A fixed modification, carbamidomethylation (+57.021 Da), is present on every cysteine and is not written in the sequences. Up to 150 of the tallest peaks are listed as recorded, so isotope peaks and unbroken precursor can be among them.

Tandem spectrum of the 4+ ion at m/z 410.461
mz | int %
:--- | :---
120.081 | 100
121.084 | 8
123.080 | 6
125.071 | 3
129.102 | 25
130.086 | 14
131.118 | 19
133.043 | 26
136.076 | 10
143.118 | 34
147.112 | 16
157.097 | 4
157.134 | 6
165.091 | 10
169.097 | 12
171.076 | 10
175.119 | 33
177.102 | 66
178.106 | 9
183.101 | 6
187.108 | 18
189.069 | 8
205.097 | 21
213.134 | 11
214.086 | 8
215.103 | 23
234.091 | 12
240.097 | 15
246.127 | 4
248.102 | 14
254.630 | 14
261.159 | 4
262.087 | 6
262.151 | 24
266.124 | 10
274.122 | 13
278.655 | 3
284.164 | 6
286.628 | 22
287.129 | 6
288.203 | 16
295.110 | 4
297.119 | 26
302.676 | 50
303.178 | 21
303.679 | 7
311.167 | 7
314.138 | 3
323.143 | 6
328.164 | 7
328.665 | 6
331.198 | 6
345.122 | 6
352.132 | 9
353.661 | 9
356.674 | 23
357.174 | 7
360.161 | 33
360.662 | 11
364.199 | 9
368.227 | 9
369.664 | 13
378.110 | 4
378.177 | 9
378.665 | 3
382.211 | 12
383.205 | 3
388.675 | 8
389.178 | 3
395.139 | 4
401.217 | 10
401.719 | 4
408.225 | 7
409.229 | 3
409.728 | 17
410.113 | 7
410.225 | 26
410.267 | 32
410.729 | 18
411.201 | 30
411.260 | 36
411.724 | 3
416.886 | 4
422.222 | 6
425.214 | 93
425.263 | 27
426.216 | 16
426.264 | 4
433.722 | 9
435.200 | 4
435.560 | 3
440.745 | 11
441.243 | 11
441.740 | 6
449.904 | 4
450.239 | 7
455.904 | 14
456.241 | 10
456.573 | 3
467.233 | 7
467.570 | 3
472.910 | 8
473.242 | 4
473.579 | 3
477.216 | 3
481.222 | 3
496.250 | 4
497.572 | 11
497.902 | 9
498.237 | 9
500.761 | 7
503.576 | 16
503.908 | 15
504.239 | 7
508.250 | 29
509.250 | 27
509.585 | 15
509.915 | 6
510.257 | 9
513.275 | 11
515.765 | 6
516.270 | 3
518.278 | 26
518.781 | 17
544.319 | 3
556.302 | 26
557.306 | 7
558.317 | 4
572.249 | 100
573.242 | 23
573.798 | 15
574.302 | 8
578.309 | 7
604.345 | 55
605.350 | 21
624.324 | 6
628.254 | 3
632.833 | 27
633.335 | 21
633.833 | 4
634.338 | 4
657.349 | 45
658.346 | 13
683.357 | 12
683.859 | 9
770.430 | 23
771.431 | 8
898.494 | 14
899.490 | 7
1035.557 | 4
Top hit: ICTTQHQLTMHIR 0.99
Mods: only the fixed ones
Elemental formula: C68H115N23O20S2
Calculated mass: 1637.8130 Da
Matched intensity: 22%
Protein's organism: Homo sapiens
Measured neutral mass: 1637.815 Da
Residues the ladder does not order: I1-C2, T4-Q5
Assignments: 133.043 immonium C(cam) | 175.119 y1 | 213.134 y3(2+) | 246.127 a2 | 274.122 b2 | 278.655 y4(2+) | 288.203 y2 | 422.222 y10(3+) | 425.263 y3 | 426.264 y3 isotope | 435.200 b7(2+) | 440.745 y7-H2O(2+) | 441.243 y7-H2O(2+) isotope | 455.904 y11(3+) | 456.241 y11(3+) isotope | 456.573 y11(3+) 2nd isotope | 518.278 y8(2+) | 518.781 y8(2+) isotope | 556.302 y4 | 557.306 y4 isotope | 573.798 y9-NH3(2+) | 574.302 y9-NH3(2+) isotope | 624.324 y10-NH3(2+) | 632.833 y10(2+) | 633.335 y10(2+) isotope | 633.833 y10(2+) 2nd isotope | 634.338 y10(2+) 3rd isotope | 657.349 y5 | 683.357 y11(2+) | 683.859 y11(2+) isotope | 770.430 y6 | 771.431 y6 isotope | 898.494 y7 | 899.490 y7 isotope | 1035.557 y8

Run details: The sample is from Homo sapiens. Recorded for this sample: strain: U2OS; treatment: hydroxyurea; time: 24 h; extract: His10-SUMO-2 conjugate purification (denaturing). Protease used: trypsin. Frag. method: HCD.